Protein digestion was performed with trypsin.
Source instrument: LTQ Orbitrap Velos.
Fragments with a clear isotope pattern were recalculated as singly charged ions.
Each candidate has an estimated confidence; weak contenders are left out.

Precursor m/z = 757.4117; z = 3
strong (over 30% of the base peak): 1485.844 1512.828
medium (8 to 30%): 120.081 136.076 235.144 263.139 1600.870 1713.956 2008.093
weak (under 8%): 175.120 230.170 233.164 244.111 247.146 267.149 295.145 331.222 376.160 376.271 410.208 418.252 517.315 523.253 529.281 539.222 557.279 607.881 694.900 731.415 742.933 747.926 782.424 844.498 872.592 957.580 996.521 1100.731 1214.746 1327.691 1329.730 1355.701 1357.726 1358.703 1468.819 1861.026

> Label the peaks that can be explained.
120.081 (imm. F); 136.076 (imm. Y); 230.170 (cleaved tag); 235.144 (a2); 247.146 (int(VF)); 263.139 (b2); 267.149 (int(FF-CO)); 295.145 (int(FF)); 410.208 (b3); 523.253 (int(FFLD)); 529.281 (a4); 557.279 (b4); 607.881 (y8²⁺); 694.900 (y9²⁺); 872.592 (y5); 1214.746 (y8); 1468.819 (y10-NH3); 1485.844 (y10); 1600.870 (y11); 1713.956 (y12); 1861.026 (y13); 2008.093 (y14)

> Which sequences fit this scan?
YVFFLDPC(pam)NLDLINRK(tmt)
Confidence: confident

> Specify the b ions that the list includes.
b2, b3 and b4.

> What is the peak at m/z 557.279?
m/z 557.279, ion b4, the first 4 residues (YVFF), charge 1+.